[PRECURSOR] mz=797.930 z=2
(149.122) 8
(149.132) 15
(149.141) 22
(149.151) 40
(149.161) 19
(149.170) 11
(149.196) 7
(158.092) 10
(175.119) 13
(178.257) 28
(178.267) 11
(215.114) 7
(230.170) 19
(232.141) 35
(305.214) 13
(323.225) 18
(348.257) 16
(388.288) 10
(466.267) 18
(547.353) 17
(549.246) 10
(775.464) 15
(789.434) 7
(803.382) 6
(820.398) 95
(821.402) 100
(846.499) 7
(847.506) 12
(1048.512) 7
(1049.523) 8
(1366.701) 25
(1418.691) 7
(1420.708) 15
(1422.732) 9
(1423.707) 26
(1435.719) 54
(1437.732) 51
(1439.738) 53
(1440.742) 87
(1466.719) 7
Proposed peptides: {"[TMTpro]-KNIDALSGMEGR": "favoured, 75%", "K[TMTpro]NIDALSGMEGR": "outside chance, 15%"}
Protein's organism: Mus musculus
Precursor neutral mass: 1593.845 Da
Fragment ions under the best match: y1-NH3 = 158.092, y1 = 175.119, y2-NH3 = 215.114, y2 = 232.141, whole tag = 305.214, b2 = 547.353, y5 = 549.246, b4 = 775.464, y8 = 820.398, y8 isotope = 821.402, b5 = 846.499, y10 = 1048.512, y10 isotope = 1049.523

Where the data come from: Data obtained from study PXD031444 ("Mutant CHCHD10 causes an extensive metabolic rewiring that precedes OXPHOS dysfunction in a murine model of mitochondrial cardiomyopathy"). Biological source: Mus musculus. Sample conditions: material: heart. The proteins underwent trypsin digestion. Spectra were acquired by HCD fragmentation; the instrument was Orbitrap Fusion Lumos.